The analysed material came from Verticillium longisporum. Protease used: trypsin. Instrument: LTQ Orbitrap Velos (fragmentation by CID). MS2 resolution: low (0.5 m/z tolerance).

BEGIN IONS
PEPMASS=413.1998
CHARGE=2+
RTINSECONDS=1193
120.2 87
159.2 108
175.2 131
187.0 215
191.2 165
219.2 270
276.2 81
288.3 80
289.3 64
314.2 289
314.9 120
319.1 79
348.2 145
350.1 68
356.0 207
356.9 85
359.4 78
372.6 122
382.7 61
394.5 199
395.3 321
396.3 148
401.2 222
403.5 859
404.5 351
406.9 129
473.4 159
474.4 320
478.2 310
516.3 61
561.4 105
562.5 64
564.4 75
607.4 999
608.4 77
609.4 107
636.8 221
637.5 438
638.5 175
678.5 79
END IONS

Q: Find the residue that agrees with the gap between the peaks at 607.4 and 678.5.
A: The gap equals 71.1 and corresponds to alanine (A), which has a residue mass of 71.0.

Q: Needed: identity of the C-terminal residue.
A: Arginine, symbol R.

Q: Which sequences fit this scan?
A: FAEAMTR [firm]

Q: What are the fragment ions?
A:
607.4  y5
478.2  y4
219.2  b2
401.2  b4-H2O
191.2  a2
348.2  b3
175.2  y1
276.2  y2
678.5  y6
608.4  y5 13C

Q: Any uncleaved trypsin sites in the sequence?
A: Zero missed sites.

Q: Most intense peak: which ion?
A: m/z 607.4, ion y5, the last 5 residues (EAMTR), charge 1+.